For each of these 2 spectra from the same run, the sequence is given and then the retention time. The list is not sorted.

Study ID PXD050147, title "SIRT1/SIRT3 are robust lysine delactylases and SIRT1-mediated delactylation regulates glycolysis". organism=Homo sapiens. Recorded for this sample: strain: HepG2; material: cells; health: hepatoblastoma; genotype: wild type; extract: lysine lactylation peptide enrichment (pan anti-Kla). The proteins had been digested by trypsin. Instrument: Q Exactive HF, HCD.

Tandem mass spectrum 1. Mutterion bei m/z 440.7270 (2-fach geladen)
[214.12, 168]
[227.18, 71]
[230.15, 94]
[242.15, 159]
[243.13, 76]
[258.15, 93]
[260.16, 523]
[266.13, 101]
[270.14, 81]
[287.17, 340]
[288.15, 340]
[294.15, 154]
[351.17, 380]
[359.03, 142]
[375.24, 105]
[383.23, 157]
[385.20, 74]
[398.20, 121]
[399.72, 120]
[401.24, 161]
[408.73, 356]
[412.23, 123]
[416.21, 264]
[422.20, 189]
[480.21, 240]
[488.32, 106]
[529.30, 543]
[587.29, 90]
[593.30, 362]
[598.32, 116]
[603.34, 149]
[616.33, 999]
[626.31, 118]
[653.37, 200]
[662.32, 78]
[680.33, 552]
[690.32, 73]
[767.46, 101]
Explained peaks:
mz,ion
230.15,y2-CH4SO
260.16,a2
270.14,b2-H2O
287.17,y3-CH4SO
288.15,b2
294.15,y2
351.17,y3
383.23,b3-H2O
401.24,b3
408.73,precursor-CH4SO++
416.21,y4-CH4SO
480.21,y4
529.30,y5-CH4SO
593.30,y5
616.33,y6-CH4SO
662.32,y6-H2O
680.33,y6
Ranked matches: {"K[Lactyl]SLEGM[Oxidation]K": 0.90}
Elution time: 10.3 minutes

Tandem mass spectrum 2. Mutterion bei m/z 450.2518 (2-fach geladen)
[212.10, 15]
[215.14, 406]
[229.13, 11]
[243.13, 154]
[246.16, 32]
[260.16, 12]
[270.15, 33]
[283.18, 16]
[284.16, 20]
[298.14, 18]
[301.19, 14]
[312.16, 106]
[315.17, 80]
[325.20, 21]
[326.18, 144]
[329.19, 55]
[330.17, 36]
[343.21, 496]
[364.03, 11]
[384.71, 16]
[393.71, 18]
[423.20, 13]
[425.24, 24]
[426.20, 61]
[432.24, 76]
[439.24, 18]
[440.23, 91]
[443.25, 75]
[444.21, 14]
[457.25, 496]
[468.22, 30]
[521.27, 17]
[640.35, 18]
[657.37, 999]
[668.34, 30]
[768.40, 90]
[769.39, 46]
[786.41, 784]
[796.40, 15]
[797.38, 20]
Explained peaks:
mz,ion
212.10,internal NP
215.14,a2
229.13,y4++
243.13,b2
246.16,y2
270.15,b4-H2O++
312.16,internal EK[Lactyl]-H2O
315.17,internal K[Lactyl]N
325.20,y3-H2O
326.18,y3-NH3
329.19,y5++
330.17,internal EK[Lactyl]
343.21,y3
384.71,y6-H2O++
393.71,y6++
425.24,b3-H2O
426.20,internal EK[Lactyl]N-H2O
439.24,y4-H2O
440.23,y4-NH3
443.25,b3
444.21,internal EK[Lactyl]N
457.25,y4
640.35,y5-NH3
657.37,y5
768.40,y6-H2O
786.41,y6
Ranked matches: {"IEK[Lactyl]NPAR": 0.90}
Elution time: 11.2 minutes